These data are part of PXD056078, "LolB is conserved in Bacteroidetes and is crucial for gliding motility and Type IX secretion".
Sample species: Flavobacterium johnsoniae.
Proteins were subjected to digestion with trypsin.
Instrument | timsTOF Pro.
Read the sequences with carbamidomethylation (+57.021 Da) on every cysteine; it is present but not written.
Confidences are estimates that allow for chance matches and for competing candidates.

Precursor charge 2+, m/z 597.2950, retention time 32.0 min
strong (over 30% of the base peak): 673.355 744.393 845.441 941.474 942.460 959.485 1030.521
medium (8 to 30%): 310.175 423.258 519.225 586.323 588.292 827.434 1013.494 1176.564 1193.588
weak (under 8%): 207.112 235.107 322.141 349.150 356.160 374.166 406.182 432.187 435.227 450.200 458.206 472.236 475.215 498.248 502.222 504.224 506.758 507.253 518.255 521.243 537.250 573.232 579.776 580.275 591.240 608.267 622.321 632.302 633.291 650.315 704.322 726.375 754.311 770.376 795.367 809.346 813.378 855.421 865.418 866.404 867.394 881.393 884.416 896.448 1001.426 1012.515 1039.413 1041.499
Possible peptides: {"YANTASYLYK": "high, 99%"}
Mods: none
Chemical formula: C56H80N12O17
Monoisotopic mass: 1192.5764 Da
Share of listed intensity explained: 78%
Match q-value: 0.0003
Source protein: Ferritin (SAMN05444388_109126, A0A1M5S586)
Taxon: Flavobacterium johnsoniae
Cleavage: one end was not made by the enzyme
Order not shown by the fragments: Y9-K10
Fragment assignments:
207.112,a2
235.107,b2
310.175,y2
322.141,internal ASY
349.150,b3
374.166,internal NTAS
423.258,y3
432.187,b4-H2O
435.227,internal ASYL
450.200,b4
506.758,y9-H2O++
507.253,y9-NH3++
580.275,a6
586.323,y4
588.292,precursor-H2O++
591.240,b6-NH3
608.267,b6
673.355,y5
726.375,y6-H2O
744.393,y6
754.311,b7-NH3
827.434,y7-H2O
845.441,y7
866.404,b8-H2O
867.394,b8-NH3
884.416,b8
941.474,y8-H2O
942.460,y8-NH3
959.485,y8
1012.515,y9-H2O
1013.494,y9-NH3
1030.521,y9
1193.588,precursor